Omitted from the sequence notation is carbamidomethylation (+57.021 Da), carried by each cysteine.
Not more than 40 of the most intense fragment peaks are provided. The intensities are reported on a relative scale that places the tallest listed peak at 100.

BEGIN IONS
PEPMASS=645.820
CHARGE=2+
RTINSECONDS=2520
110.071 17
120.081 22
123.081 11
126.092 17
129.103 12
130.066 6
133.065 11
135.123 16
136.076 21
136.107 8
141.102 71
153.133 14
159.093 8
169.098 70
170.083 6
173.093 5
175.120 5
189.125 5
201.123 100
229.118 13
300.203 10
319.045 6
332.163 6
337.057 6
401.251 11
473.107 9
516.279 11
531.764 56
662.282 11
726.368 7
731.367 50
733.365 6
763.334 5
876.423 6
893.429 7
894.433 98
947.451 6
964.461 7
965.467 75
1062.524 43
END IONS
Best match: DIPAYSQDTFK[Label:13C(6)]
Match confidence: 99%
Modified residues: a heavy SILAC label on K11
Molecular formula: C52[13C]6H85N13O20
Share of listed intensity explained: 82%
From protein: Dolichyl-diphosphooligosaccharide--protein glycosyltransferase subunit 1 (Rpn1, Q91YQ5)
Protein's organism: Mus musculus
Matched peaks:
a2	201.123
y7	894.433
y8	965.467
int(PA-CO)	141.102
int(PA)	169.098
y9++	531.764
y6	731.367
y9	1062.524
immonium F	120.081
immonium Y	136.076
y1-H2O	135.123
y1	153.133
b2	229.118
int(PAYSQD)	662.282
y4	516.279
y3	401.251
y2	300.203
y1-NH3	136.107
y8-H2O	947.451
int(PAY)	332.163
y7-H2O	876.423

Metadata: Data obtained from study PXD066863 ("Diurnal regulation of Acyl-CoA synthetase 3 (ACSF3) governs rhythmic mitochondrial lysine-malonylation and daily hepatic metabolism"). organism=Mus musculus. Recorded for this sample: material: liver; genotype: Acsf3 knockdown (sh-Acsf3); time: 21 hour; extract: anti-malonyl-lysine antibody enrichment; spike-in: heavy SILAC liver reference mix. Digestion: trypsin. The instrument in this experiment was Orbitrap Exploris 480; ions were fragmented by HCD.